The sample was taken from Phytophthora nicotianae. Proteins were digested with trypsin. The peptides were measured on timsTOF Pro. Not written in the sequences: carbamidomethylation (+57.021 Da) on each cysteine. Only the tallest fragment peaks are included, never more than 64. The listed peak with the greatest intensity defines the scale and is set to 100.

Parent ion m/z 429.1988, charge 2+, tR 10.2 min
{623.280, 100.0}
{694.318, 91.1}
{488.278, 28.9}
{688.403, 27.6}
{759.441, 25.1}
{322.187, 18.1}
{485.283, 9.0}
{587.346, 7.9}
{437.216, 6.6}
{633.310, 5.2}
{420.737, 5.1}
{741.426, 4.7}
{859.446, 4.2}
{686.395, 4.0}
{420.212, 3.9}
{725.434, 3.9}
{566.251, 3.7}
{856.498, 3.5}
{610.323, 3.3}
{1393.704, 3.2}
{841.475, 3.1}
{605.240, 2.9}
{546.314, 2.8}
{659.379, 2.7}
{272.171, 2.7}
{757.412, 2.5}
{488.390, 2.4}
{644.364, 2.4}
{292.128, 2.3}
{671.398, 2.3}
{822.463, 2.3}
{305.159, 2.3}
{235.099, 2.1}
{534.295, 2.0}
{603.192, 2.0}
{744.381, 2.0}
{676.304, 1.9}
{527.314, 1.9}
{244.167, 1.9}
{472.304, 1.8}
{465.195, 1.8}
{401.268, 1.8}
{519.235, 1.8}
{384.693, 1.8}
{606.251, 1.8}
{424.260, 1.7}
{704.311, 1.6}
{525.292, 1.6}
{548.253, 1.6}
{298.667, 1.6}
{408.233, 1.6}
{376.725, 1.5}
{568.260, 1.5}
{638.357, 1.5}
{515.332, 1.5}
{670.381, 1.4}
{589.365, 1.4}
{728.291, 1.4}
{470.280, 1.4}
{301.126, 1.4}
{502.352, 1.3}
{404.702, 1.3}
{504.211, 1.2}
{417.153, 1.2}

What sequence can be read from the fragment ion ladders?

The precursor's neutral mass is 856.383 Da, given m/z 429.1988 and charge 2+.

y series, reading in from the C-terminus, initial value water plus a proton (19.018):
y2 322.187: +303.169 = a gap consistent with F + R
y3 437.216: +115.029 = D
y4 566.251: +129.035 = E
y5 623.280: +57.029 = G
y6 694.318: +71.038 = A
Whole peptide (MH+) minus the last y ion: 163.07 = Y

Together the steps give YAGED[303.169 Da], with each open stretch written as its mass.

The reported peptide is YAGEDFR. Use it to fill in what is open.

FR weighs 303.170, for the gap of 303.169.
Whole peptide: calculated 856.372 Da, measured 856.383.

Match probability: 90%
Peak annotations:
y2+	322.187
y3+	437.216
y4+	566.251
y5+	623.280
y6+	694.318
b3+	292.128
y2-NH3+	305.159
y4-H2O+	548.253
y5-NH3+	606.251
y6-H2O+	676.304